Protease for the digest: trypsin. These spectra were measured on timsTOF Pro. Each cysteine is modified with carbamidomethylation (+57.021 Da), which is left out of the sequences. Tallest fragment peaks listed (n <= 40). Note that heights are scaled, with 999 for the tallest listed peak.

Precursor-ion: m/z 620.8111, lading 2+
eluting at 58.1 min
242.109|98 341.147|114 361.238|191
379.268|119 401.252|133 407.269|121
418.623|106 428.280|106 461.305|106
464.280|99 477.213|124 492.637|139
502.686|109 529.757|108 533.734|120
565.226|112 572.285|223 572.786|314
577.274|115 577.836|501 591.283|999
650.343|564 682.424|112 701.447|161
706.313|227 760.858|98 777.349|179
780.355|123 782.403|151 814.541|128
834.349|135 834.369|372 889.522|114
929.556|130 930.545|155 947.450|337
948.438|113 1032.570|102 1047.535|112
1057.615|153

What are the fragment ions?
379.27 a4; 407.27 b4; 464.28 b5; 477.21 y4-NH3; 572.29 y11²⁺; 572.79 y11²⁺+i; 591.28 y5; 650.34 b7; 706.31 y6; 777.35 y7; 834.37 y8; 947.45 y9

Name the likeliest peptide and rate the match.
1. PPVLGADPFGDR, probability 0.99

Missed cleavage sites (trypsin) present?
Count: 0.

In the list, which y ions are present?
y5, y6, y7, y8, y9 and y11.